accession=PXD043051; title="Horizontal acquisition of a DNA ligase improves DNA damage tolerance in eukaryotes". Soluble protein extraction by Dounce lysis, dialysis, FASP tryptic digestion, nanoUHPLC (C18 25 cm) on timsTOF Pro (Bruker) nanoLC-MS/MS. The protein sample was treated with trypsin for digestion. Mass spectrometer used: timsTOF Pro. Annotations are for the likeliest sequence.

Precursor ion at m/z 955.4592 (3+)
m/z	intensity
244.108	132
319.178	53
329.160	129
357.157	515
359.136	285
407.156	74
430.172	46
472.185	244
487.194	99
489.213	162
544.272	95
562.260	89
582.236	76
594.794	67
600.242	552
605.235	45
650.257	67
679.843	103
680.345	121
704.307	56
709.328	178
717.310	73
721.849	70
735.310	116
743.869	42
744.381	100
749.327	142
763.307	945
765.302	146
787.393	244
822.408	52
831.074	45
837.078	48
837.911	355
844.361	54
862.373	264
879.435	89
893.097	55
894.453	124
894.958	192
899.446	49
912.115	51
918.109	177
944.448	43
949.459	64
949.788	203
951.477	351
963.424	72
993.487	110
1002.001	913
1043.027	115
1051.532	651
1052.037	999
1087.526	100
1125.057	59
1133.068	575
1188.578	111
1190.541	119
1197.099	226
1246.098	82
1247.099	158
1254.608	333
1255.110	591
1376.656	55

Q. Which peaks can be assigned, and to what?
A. 319.178: y3; 562.260: y6; 709.328: y7; 822.408: y8; 879.435: y9; 1087.526: y11; 544.272: y11++; 1188.578: y12; 594.794: y12++; 679.843: y14++; 743.869: y15++; 787.393: y16++; 837.911: y17++; 894.453: y18++; 951.477: y19++; 1002.001: y20++; 1051.532: y21++; 1133.068: y22++; 1197.099: y23++; 1254.608: y24++; 357.157: b3; 472.185: b4; 600.242: b5; 763.307: b6; 862.373: b7; 963.424: b8; 1190.541: b10; 993.487: b18++; 1043.027: y21-NH3++; 1246.098: y24-NH3++; 582.236: b5-H2O; 844.361: b7-H2O; 329.160: a3; 735.310: a6; 949.459: precursor-H2O+++; 949.788: precursor-NH3+++; 244.108: int GW; 359.136: int GWD; 407.156: int DQY; 430.172: int WDQ; 487.194: int GWDQ; 680.345: y14++ isotope; 894.958: y18++ isotope; 1052.037: y21++ isotope; 1255.110: y24++ isotope

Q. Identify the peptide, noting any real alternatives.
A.
* [Acetyl]-AGWDQYVTNLTSQGITHAGIFGADGSR	0.99

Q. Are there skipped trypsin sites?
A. It has none.